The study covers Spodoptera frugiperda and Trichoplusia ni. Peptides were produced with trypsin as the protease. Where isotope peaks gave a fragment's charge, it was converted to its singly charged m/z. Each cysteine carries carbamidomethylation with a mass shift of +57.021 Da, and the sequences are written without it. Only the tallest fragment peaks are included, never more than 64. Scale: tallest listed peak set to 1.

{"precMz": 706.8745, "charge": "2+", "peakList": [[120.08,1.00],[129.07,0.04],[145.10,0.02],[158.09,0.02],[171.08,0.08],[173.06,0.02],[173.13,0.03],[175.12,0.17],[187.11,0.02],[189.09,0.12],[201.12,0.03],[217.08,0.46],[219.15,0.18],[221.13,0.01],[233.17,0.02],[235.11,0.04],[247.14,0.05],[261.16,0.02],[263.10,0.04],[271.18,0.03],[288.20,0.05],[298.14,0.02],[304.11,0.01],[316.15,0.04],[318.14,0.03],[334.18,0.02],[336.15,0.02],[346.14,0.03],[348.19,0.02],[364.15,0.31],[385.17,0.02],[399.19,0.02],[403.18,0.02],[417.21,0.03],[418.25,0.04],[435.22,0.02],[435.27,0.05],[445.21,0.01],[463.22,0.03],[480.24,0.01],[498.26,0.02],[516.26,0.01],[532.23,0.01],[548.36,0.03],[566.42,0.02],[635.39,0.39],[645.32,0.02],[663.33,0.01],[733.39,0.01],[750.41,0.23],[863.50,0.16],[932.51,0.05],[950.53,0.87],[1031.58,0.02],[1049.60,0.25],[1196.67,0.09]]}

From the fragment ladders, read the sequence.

Precursor: m/z 706.8745; charge: 2+; neutral mass: 1411.734 Da.

y ladder, starting at 19.018 for water plus a proton, read from the C-terminus:
y1 175.12: +156.10 = R
y2 288.20: +113.08 = L/I
y3 435.27: +147.07 = F
y4 548.36: +113.09 = L/I
y5 635.39: +87.03 = S
y6 750.41: +115.02 = D
y7 863.50: +113.09 = L/I
y8 950.53: +87.03 = S
y9 1049.60: +99.07 = V
y10 1196.67: +147.07 = F
Beyond the last y ion, up to the whole peptide (MH+): 216.07 = possibly D + T, or E + S (order not shown)

The b series goes from the N-terminus, and its starting value is a proton (1.007):
b2 217.08: +216.07 = possibly D + T, or E + S (order not shown)
b3 364.15: +147.07 = F
b4 463.22: +99.07 = V
b6 663.33: +200.11 = possibly L/I + S, or T + V (order not shown)

That gives <216.07>FVSLDSLFLR; these steps do not settle the rest. L stands for leucine or isoleucine, which have the same mass.

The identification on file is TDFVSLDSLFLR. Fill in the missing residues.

TD accounts for the 216.07 gap (calc. 216.075).
Whole peptide: calculated 1411.735 Da, measured 1411.734.

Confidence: almost certain, 99%
Peak labels:
  120.08 imm. F
  158.09 y1-NH3
  173.13 int SL-CO
  175.12 y1
  187.11 int VS
  189.09 a2
  201.12 int SL
  217.08 b2
  219.15 int FV-CO
  233.17 int LF-CO
  235.11 int DF-CO
  247.14 int FV
  261.16 int LF
  263.10 int DF
  271.18 y2-NH3
  288.20 y2
  298.14 int SLD-H2O
  316.15 int SLD
  334.18 int FVS
  336.15 a3
  346.14 b3-H2O
  348.19 int SLF
  364.15 b3
  403.18 int SLDS
  418.25 y3-NH3
  435.22 a4
  435.27 y3
  445.21 b4-H2O
  463.22 b4
  532.23 b5-H2O
  548.36 y4
  635.39 y5
  645.32 b6-H2O
  663.33 b6
  733.39 y6-NH3
  750.41 y6
  863.50 y7
  932.51 y8-H2O
  950.53 y8
  1031.58 y9-H2O
  1049.60 y9
  1196.67 y10